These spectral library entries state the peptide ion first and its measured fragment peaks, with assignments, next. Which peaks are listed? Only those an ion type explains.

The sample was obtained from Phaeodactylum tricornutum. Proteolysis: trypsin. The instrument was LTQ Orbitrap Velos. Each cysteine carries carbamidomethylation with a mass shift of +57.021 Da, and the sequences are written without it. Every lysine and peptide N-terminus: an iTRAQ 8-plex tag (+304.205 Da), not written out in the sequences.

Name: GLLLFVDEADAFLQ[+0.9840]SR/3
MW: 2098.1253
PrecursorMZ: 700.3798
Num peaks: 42
102.06 8 imm(E)
175.12 13 y1
187.07 2 internal AD
187.11 3 internal VD-CO
215.10 7 internal VD
217.08 8 internal Q[+0.9840]S
219.15 12 internal FV-CO
233.16 5 internal LF-CO
244.14 4 y2-H2O
245.08 18 internal DE
245.13 3 y2-NH3
247.15 5 internal FV
261.16 6 internal LF
262.15 24 y2
298.10 3 internal DEA-H2O
316.11 5 internal DEA
344.14 6 internal VDE
362.17 12 internal FVD
362.23 10 b1
391.19 14 y3
431.14 4 internal DEAD
447.32 6 a2
475.31 42 b2
504.28 21 y4
560.40 6 a3
588.40 100 b3
651.34 29 y5
722.38 41 y6
820.55 9 a5
837.41 45 y7
848.55 60 b5
908.45 38 y8
947.62 11 b6
1019.47 6 y9-H2O
1037.49 24 y9
1062.64 13 b7
1134.51 3 y10-H2O
1135.50 5 y10-NH3
1152.52 53 y10
1191.70 3 b8
1251.58 16 y11
1398.66 7 y12
Estimated probability: 99%

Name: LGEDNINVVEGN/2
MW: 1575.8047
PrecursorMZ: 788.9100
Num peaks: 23
133.06 14 y1
173.06 4 y2-NH3
190.08 21 y2
229.12 8 internal VE
286.14 5 internal VEG
301.11 17 y3-H2O
305.21 4 whole tag
319.12 57 y3
400.18 3 y4-H2O
418.19 36 y4
418.29 13 b1
517.26 6 y5
631.31 7 y6
719.39 4 b4
779.90 9 parent-H2O++
780.39 5 parent-NH3++
833.42 5 b5
946.51 29 b6
1060.55 43 b7
1159.62 85 b8
1241.67 5 b9-NH3
1258.69 100 b9
1387.73 15 b10
Estimated probability: 99%

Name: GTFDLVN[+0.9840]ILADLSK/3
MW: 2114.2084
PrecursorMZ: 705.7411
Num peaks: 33
157.13 2 internal LA-CO
185.13 3 internal LA
199.18 2 internal IL-CO
201.12 10 internal LS
215.10 6 internal VN[+0.9840]
227.17 2 internal IL
229.12 5 internal DL
300.15 10 internal LAD
305.21 7 whole tag
328.19 7 internal DLV
342.20 2 internal N[+0.9840]IL
362.23 2 b1
413.24 2 internal N[+0.9840]ILA
443.21 2 internal DLVN[+0.9840]
451.32 29 y1
463.28 6 b2
520.33 1 y2-H2O
538.35 56 y2
610.34 6 b3
651.43 21 y3
725.37 45 b4
766.46 32 y4
819.48 3 y5-H2O
837.49 36 y5
838.46 40 b5
932.57 1 y6-H2O
937.52 13 b6
950.58 11 y6
1052.55 100 b7
1165.64 25 b8
1278.72 3 b9
1464.78 4 b11
1465.79 4 b11 iso1
Estimated probability: 99%

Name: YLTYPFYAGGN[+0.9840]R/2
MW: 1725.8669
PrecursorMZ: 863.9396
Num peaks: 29
112.09 13 imm(R-NH3)
136.08 44 imm(Y)
175.12 100 y1
217.13 30 internal PF-CO
245.13 48 internal PF
273.12 7 y2-NH3
330.14 10 y3-NH3
360.19 12 internal LTY-H2O
378.20 10 internal LTY
387.16 15 y4-NH3
404.19 14 y4
408.19 45 internal YPF
440.28 38 a1
458.20 12 y5-NH3
468.27 92 b1
475.22 20 y5
479.23 19 internal PFYA
553.36 11 a2
581.36 26 b2
621.26 8 y6-NH3
638.29 18 y6
664.39 22 b3-H2O
682.41 17 b3
785.36 13 y7
845.47 11 b4
882.41 87 y8
1045.47 36 y9
1146.52 42 y10
1259.60 44 y11
Estimated probability: 98%